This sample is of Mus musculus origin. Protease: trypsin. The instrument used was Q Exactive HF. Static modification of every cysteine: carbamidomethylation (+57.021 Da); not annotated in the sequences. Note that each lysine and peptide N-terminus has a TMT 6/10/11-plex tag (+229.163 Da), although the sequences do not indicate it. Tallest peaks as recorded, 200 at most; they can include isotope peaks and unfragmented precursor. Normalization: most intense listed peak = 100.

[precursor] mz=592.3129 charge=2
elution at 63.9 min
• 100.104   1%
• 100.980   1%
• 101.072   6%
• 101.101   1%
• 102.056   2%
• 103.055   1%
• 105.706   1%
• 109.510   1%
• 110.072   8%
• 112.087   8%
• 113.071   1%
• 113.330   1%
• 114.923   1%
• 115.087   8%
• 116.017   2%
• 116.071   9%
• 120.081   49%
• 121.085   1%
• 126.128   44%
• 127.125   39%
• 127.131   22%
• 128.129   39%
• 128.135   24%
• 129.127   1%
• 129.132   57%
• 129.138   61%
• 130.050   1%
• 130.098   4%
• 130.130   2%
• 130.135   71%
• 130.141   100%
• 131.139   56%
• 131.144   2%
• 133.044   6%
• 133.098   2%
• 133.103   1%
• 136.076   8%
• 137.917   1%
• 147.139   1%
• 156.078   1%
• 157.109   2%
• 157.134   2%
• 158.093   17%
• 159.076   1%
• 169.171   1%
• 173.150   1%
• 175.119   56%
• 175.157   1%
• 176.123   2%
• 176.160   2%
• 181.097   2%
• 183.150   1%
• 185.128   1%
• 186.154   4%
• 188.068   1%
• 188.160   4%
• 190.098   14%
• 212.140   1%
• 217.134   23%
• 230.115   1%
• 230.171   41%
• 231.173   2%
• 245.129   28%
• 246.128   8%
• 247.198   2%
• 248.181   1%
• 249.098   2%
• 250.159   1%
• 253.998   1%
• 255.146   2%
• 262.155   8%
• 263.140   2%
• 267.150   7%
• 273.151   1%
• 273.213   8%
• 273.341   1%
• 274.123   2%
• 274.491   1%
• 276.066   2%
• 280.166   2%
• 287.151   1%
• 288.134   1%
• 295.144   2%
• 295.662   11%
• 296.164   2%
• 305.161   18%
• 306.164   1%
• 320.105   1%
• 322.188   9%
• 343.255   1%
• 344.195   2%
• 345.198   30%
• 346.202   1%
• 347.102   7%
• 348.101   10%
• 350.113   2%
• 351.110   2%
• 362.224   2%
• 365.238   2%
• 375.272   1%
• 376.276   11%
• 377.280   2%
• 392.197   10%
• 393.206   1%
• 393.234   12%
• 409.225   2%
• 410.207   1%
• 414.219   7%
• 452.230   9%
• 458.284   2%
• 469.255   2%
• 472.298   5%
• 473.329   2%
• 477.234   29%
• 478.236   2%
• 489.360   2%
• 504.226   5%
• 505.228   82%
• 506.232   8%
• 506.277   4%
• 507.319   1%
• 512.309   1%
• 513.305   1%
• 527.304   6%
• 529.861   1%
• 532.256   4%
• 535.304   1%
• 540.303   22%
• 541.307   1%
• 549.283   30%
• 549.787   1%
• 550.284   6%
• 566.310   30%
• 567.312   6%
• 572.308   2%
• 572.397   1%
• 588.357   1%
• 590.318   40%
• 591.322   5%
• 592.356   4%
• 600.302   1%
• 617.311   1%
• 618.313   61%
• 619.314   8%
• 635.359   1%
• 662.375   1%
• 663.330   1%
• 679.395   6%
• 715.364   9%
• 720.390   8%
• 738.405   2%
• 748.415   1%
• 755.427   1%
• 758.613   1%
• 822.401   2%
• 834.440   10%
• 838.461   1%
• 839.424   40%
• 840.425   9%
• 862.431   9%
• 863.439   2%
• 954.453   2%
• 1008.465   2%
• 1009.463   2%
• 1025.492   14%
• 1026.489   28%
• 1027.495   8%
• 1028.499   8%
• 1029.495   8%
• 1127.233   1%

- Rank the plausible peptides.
  DCIPFFR
Estimated confidence: 0.99

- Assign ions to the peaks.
  112.09 [immonium R-NH3] | 120.08 [immonium F] | 121.09 [immonium F 13C] | 126.13 [tag reporter] | 127.13 [tag reporter] | 127.13 [tag reporter] | 128.13 [tag reporter] | 128.14 [tag reporter] | 129.13 [tag reporter] | 129.13 [tag reporter] | 129.14 [tag reporter] | 130.13 [tag reporter] | 130.14 [tag reporter] | 130.14 [tag reporter] | 131.14 [tag reporter] | 131.14 [tag reporter] | 133.04 [immonium C(cam)] | 157.11 [y1-H2O+] | 158.09 [y1-NH3+] | 175.12 [y1+] | 176.12 [y1+ 13C] | 217.13 [internal PF-CO] | 230.17 [tag ion] | 231.17 [tag ion 13C] | 245.13 [internal PF] | 246.13 [internal CI-CO] | 267.15 [internal FF-CO] | 274.12 [internal CI] | 295.14 [internal FF] | 305.16 [y2-NH3+] | 306.16 [y2-NH3+ 13C] | 322.19 [y2+] | 345.20 [b1+] | 346.20 [b1+ 13C] | 392.20 [internal PFF] | 452.23 [y3-NH3+] | 469.26 [y3+] | 477.23 [a2+] | 478.24 [a2+ 13C] | 505.23 [b2+] | 506.23 [b2+ 13C] | 549.28 [y4-NH3+] | 550.28 [y4-NH3+ 13C] | 566.31 [y4+] | 567.31 [y4+ 13C] | 590.32 [a3+] | 591.32 [a3+ 13C] | 600.30 [b3-H2O+] | 618.31 [b3+] | 619.31 [b3+ 13C] | 679.40 [y5+] | 715.36 [b4+] | 822.40 [y6-NH3+] | 834.44 [a5+] | 839.42 [y6+] | 840.43 [y6+ 13C] | 862.43 [b5+] | 863.44 [b5+ 13C]